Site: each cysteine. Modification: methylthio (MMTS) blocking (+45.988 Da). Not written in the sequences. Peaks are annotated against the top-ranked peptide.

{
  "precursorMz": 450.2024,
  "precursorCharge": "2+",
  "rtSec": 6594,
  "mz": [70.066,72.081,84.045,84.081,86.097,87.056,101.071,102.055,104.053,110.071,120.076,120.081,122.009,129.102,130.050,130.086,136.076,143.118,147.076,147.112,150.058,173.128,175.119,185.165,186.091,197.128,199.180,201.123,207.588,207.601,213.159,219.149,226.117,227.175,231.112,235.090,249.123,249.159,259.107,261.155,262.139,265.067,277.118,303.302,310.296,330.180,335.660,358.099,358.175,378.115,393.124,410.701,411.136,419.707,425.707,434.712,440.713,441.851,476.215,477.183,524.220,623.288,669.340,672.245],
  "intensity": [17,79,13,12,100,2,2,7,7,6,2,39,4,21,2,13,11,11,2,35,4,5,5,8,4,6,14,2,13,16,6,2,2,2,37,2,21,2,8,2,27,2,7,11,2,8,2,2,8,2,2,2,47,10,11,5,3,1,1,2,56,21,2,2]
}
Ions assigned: 147.112 is y1 +K; 262.139 is y2 +D; 411.136 is y3 +C; 524.220 is y4 +L; 623.288 is y5 +V; 277.118 is b2 +EF; 129.102 is y1-H2O; 130.086 is y1-NH3; 393.124 is y3-H2O; 259.107 is b2-H2O; 358.175 is b3-H2O; 102.055 is a1; 249.123 is a2; 185.165 is int VL-CO; 213.159 is int VL; 378.115 is int LCD; 477.183 is int VLCD; 72.081 is immonium V; 84.045 is immonium E-H2O; 84.081 is immonium K-NH3; 86.097 is immonium L/I; 120.081 is immonium F
Likeliest peptide: EFVLCDK
Assignment confidence: very strong
Theoretical neutral mass: 898.3929 Da | Error: -2.9 ppm | Explained intensity: 69% | Bonds covered: 5 of 6 | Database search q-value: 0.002 | From protein: SWI/SNF-related matrix-associated actin-dependent regulator of chromatin subfamily D member 1 (Smarcd1, Q61466) | Position in protein: 335-341 | Species: Mus musculus | Neutral mass: 898.390 Da | Order taken from the database: E1-F2

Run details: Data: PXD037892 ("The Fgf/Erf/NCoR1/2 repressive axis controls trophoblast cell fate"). The sample material stems from Mus musculus. Digestion enzyme: trypsin. The fragments were produced by HCD.